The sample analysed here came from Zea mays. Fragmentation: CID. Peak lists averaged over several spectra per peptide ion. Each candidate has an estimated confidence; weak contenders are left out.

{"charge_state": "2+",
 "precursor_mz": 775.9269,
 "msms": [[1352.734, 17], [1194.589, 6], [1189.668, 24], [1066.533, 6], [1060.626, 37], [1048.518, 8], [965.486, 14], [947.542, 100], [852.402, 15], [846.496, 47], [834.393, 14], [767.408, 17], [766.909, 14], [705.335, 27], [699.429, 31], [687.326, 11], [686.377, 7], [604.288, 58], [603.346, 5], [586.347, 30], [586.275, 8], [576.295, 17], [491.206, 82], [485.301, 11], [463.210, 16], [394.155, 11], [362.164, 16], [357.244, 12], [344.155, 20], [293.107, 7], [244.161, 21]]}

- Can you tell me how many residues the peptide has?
  13 residues in total.

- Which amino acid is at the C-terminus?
  K (lysine).

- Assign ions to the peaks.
  244.161 -> y2, 357.244 -> y3, 485.301 -> y4, 586.347 -> y5, 699.429 -> y6, 846.496 -> y7, 947.542 -> y8, 1060.626 -> y9, 1189.668 -> y10, 1352.734 -> y11, 362.164 -> b3, 491.206 -> b4, 604.288 -> b5, 705.335 -> b6, 852.402 -> b7, 965.486 -> b8, 1066.533 -> b9, 1194.589 -> b10, 344.155 -> b3-H2O, 586.275 -> b5-H2O, 687.326 -> b6-H2O, 834.393 -> b7-H2O, 1048.518 -> b9-H2O, 463.210 -> a4, 576.295 -> a5, 766.909 -> p-H2O(2+), 767.408 -> p-NH3(2+), 293.107 -> internal-YE, 394.155 -> internal-TYE

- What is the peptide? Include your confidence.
  1) PTYEITFLTQLPK, probability 99%

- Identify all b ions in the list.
  b3, b4, b5, b6, b7, b8, b9 and b10.

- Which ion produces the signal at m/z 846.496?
  m/z 846.496 is due to y7, that is, the last 7 residues (FLTQLPK), charge 1+.